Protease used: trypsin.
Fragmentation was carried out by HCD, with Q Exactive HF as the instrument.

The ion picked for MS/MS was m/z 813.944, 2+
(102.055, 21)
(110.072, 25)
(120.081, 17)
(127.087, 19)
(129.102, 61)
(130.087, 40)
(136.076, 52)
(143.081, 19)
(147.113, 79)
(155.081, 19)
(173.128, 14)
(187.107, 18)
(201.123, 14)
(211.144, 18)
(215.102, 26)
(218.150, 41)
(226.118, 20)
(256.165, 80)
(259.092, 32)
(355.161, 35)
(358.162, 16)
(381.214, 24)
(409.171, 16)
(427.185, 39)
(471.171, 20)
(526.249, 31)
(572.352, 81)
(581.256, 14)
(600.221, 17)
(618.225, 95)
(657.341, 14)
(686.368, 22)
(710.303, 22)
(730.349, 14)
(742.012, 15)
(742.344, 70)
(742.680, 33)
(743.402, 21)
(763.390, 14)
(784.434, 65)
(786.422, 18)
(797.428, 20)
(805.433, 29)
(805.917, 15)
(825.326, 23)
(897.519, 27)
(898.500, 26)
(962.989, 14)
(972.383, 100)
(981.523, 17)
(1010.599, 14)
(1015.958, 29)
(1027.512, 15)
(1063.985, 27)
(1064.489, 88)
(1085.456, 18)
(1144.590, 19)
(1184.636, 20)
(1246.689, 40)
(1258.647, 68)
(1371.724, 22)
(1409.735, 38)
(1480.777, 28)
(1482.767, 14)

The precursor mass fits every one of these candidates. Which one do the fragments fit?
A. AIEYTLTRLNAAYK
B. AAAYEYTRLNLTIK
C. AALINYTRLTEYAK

Answer: C
The b and y ions that match come to 4 for A, 3 for B and 12 for C.

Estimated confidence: high
Fragment ions: imm. E at 102.055; y1-H2O at 129.102; y1-NH3 at 130.087; imm. Y at 136.076; b2 at 143.081; y1 at 147.113; y2-NH3 at 201.123; y2 at 218.150; b3 at 256.165; y3 at 381.214; y11 2+ at 686.368; precursor-NH3 2+ at 805.433; y9 at 1144.590; b11 at 1246.689; y10 at 1258.647; y11 at 1371.724; b12 at 1409.735; b13 at 1480.777
Further peaks fit a co-eluting peptide: EEVSVLPQEPEEDE [z=2] - b2 at 259.092; b3 at 358.162; y5 at 618.225; b6 at 657.341; y8 at 972.383; y9 at 1085.456